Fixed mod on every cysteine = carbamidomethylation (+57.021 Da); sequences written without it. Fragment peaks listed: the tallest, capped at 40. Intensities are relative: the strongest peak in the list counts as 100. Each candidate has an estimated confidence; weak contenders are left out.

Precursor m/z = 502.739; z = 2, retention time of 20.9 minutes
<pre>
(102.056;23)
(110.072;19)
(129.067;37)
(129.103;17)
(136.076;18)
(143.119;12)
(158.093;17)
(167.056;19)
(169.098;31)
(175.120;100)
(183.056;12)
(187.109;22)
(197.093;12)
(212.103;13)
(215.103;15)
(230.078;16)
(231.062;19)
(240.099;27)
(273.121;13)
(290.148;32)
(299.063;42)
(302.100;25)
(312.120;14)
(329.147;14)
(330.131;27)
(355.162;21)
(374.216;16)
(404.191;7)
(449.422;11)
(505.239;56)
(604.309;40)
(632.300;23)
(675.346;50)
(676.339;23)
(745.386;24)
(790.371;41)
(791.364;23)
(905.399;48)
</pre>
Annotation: 158.093 (y1-NH3); 175.120 (y1); 187.109 (a2); 197.093 (b2-H2O); 215.103 (b2); 230.078 (internal ND); 231.062 (internal N(deam)D); 273.121 (y2-NH3); 290.148 (y2); 302.100 (internal N(deam)DA); 312.120 (b3-H2O); 330.131 (b3); 404.191 (y3); 505.239 (y4); 604.309 (y5); 675.346 (y6); 790.371 (y7); 905.399 (y8)
Putative IDs:
- VN(deam)DAVTNDR	0.99
Molecular formula: C39H65N13O18
Calculated mass: 1003.4571 Da
Matched intensity: 57%
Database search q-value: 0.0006
Measured neutral mass: 1003.463 Da
Order taken from the database: none

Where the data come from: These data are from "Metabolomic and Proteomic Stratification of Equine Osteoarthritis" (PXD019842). Species sampled: Equus caballus. Sample conditions: material: synovial fluid; extract: ProteoMiner depleted. Protein digestion was performed with trypsin. Instrument for these spectra: Q Exactive.